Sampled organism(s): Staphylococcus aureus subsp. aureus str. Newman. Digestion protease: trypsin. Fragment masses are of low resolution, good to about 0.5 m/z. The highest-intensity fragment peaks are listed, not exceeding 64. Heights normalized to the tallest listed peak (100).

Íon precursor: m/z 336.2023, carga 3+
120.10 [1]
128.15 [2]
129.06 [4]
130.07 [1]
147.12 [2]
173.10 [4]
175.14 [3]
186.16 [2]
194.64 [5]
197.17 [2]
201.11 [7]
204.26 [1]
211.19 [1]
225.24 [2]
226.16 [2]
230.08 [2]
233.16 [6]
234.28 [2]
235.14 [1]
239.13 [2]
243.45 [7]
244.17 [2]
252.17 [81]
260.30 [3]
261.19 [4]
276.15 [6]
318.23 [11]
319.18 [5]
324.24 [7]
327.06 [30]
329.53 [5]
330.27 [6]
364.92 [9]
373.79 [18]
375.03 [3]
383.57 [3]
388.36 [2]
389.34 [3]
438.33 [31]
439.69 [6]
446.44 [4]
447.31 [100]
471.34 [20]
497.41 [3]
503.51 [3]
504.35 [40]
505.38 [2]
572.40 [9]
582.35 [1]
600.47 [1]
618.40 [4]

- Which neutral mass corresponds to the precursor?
  The calculation (m/z − 1.00728) × 3 returns 1005.585 Da.

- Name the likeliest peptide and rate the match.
  IFKDDKIK (99%)

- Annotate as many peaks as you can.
  260.30 (y_2); 388.36 (y_3); 252.17 (y_4^2); 618.40 (y_5); 373.79 (y_6^2); 447.31 (y_7^2); 261.19 (b_2); 389.34 (b_3); 504.35 (b_4); 364.92 (y_6-18^2); 438.33 (y_7-18^2); 233.16 (a_2); 505.38 (b_4 isotope)

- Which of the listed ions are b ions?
  b2, b3 and b4.

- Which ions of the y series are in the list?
  y2, y3, y4, y5, y6 and y7.

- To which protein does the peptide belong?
  1-pyrroline-5-carboxylate dehydrogenase (rocA, A6QK44), residues 46 to 53.